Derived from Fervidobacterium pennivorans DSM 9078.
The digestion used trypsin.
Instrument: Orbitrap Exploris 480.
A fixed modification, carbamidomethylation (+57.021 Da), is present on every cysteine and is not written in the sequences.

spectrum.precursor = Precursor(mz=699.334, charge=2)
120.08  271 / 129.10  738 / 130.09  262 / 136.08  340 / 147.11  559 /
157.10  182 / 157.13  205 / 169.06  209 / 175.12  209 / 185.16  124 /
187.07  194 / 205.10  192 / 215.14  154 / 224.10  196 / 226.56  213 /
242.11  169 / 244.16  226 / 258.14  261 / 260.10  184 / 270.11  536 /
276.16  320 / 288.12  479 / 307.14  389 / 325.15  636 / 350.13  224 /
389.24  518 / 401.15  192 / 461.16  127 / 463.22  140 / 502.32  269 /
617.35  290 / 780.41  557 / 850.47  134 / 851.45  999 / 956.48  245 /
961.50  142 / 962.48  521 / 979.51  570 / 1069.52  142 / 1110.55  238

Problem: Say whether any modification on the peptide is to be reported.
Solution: Yes, the following: deamidation on N8.

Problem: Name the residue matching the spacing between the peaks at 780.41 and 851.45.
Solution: Gap: 71.04 | Match: alanine (A) | Residue mass: 71.04

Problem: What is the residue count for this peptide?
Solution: Length: 12 residues.

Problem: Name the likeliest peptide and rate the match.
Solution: EGTMQAYN(deam)ILEK [secure]

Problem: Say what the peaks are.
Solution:
- 147.11: y1+
- 276.16: y2+
- 389.24: y3+
- 502.32: y4+
- 617.35: y5+
- 780.41: y6+
- 851.45: y7+
- 979.51: y8+
- 1110.55: y9+
- 187.07: b2+
- 288.12: b3+
- 129.10: y1-H2O+
- 130.09: y1-NH3+
- 258.14: y2-H2O+
- 961.50: y8-H2O+
- 962.48: y8-NH3+
- 169.06: b2-H2O+
- 270.11: b3-H2O+
- 401.15: b4-H2O+
- 350.13: int AYN(deam)
- 463.22: int AYN(deam)I
- 136.08: imm. Y

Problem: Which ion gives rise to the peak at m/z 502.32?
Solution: The ion y4+ gives the peak at m/z 502.32; it corresponds to the last 4 residues (ILEK), charge 1+.

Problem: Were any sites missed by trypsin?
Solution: No.

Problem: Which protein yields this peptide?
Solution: NADH:ubiquinone oxidoreductase, NADH-binding (51 kD) subunit (Ferpe_0861, H9UBT2), residues 500 to 511.